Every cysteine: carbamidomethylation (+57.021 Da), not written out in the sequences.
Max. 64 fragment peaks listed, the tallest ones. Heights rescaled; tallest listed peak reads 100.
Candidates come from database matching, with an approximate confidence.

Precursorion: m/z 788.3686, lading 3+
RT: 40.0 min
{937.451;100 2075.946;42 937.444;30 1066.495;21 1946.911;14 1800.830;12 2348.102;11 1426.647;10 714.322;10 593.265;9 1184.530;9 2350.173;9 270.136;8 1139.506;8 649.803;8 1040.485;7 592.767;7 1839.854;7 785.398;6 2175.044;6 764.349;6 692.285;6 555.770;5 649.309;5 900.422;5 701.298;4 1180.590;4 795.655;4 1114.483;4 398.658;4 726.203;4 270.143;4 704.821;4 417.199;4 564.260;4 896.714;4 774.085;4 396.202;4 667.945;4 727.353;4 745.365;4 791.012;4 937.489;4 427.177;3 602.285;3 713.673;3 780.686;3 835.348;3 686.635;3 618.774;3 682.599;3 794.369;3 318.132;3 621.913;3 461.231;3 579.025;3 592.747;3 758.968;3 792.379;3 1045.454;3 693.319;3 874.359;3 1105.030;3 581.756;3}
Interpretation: STVEFDDRYAIEPNFAEFGR
Estimated confidence: fairly confident, 90%
Calculated monoisotopic mass: 2362.0866 Da; Precursor mass error: -1.1 ppm; Intensity explained: 50%; Bond coverage: 8 of 19; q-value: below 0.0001; Protein's organism: Caulobacter vibrioides
What each peak is: 937.451 = y8, 2075.946 = y17, 1066.495 = y9, 1946.911 = y16, 1426.647 = b12, 593.265 = b10(2+)+i, 1184.530 = b10, 592.767 = b10(2+), 785.398 = y13(2+), 2175.044 = y18, 649.309 = b11(2+), 900.422 = y15(2+), 270.143 = b3-18, 704.821 = b12-18(2+), 417.199 = b4, 564.260 = b5

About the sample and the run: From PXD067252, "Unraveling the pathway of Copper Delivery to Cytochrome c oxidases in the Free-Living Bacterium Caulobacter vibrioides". Source organism: Caulobacter vibrioides NA1000. Conditions of this sample: strain: NA1000; material: whole cells. Proteins were subjected to digestion with trypsin. The measurements were made on timsTOF Pro.